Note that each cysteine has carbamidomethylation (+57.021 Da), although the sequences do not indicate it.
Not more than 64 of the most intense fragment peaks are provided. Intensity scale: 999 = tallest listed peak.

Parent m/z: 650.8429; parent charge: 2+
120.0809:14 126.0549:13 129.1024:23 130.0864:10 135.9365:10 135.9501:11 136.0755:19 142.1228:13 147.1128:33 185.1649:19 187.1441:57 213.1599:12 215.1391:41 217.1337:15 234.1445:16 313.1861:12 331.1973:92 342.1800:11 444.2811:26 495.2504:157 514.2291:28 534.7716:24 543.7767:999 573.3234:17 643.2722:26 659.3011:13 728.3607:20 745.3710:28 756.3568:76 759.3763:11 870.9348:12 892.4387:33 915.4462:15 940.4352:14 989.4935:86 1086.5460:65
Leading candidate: LTPPFGDELPSK
Reliability: very strong
Theoretical neutral mass: 1299.6711 Da | Mass error: +0.1 ppm | Share of listed intensity explained: 88% | Protein's organism: Psylliodes chrysocephalus
Assignments:
120.0809,imm. F
129.1024,y1-H2O
130.0864,y1-NH3
147.1128,y1
187.1441,a2
215.1391,b2
234.1445,y2
313.1861,y3-H2O
331.1973,y3
342.1800,internal PPF
444.2811,y4
495.2504,y9^2
514.2291,internal PPFGD
534.7716,y10-H2O^2
543.7767,y10^2
573.3234,y5
643.2722,internal PPFGDE
659.3011,internal PFGDEL
728.3607,b7
745.3710,y7
892.4387,y8
989.4935,y9
1086.5460,y10

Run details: The sample comes from Psylliodes chrysocephalus. The sample: material: whole body, adult females (pool of 4). Enzyme: trypsin. How were the spectra acquired? On Q Exactive, using HCD.